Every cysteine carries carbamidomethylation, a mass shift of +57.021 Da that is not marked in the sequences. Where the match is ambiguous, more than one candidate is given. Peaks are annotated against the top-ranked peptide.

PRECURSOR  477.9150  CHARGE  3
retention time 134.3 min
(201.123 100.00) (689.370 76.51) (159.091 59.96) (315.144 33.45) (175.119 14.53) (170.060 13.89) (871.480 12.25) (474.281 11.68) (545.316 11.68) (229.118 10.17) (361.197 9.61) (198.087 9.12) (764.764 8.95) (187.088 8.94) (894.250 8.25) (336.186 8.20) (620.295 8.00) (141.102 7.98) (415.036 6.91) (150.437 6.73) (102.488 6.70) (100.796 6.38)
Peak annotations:
  175.119 y1 +R
  361.197 y2 +W
  474.281 y3 +L
  545.316 y4 +A
  689.370 y6 +GS
  229.118 b2 +DI
  336.186 y6-H2O²⁺
  871.480 y8-H2O
  201.123 a2
  315.144 int(WQ)
  159.091 immonium W
Shortlist:
- DIWQTVGSALWR, probability 99%
Mods: none
Calculated monoisotopic mass: 1430.7306 Da
Intensity explained: 79%
Backbone bonds with an ion: 6 of 11
Protein: MKIAA0225 protein (Nup205, Q6ZQG1)
Residues the ladder does not order: D1-I2, W3-V6, G7-S8

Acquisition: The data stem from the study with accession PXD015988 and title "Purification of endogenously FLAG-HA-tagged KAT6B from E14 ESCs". The sample derives from Mus musculus. Recorded for this sample: strain: E14 embryonic stem cells; material: nuclear extract; genotype: endogenous N-terminal FLAG-HA-tagged Kat6b; treatment: FLAG affinity purification, bait KAT6B; extract: anti-FLAG pull-down eluate, in-gel trypsin digest. The proteins were cleaved with trypsin. Instrument: Orbitrap Fusion Lumos; fragmentation: HCD.